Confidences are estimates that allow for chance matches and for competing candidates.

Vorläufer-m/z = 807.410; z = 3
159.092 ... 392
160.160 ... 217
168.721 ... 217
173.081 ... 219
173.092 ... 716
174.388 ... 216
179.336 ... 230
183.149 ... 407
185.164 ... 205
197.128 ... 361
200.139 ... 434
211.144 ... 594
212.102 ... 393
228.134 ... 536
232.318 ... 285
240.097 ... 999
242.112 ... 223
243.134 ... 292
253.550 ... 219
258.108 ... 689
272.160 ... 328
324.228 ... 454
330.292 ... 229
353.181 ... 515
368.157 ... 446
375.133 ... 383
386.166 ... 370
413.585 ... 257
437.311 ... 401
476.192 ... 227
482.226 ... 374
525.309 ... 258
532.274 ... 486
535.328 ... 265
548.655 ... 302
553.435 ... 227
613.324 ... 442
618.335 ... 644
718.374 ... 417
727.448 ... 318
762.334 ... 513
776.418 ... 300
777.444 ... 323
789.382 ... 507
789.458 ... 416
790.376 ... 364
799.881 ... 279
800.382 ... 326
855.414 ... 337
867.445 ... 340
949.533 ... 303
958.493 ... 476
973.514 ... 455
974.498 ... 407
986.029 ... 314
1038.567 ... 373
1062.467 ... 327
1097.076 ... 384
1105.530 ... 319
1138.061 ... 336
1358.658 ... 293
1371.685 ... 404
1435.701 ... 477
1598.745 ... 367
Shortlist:
#1 EQQPLLLYTTQM(+15.99)TIMGMHLR: 45%
#2 EQQPLLLYTTQMTIM(+15.99)GMHLR: 40%
These differ only in where the modification sits.
Fragment annotation, assuming the first:
| m/z | ion |
|---|---|
| 240.097 | b2-H2O |
| 258.108 | b2 |
| 958.493 | y8 |
| 324.228 | internal PLL |
| 368.157 | b3-H2O |
| 613.324 | y5 |
| 1371.685 | y12-CH4SO |
| 437.311 | internal PLLL |
| 386.166 | b3 |
| 1598.745 | y13 |
| 800.382 | y13++ iso1 |
| 1105.530 | y9 |
| 799.881 | y13++ |

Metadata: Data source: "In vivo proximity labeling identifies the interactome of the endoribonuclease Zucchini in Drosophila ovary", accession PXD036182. The sample is from Drosophila melanogaster. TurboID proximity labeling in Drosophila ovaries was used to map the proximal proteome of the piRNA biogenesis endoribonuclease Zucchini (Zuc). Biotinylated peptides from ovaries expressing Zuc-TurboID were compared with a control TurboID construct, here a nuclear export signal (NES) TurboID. Sample details: material: ovary; extract: streptavidin-enriched biotinylated peptides. Protein cleavage by trypsin. The measurements used Orbitrap Eclipse as the mass spectrometer and HCD for fragmentation.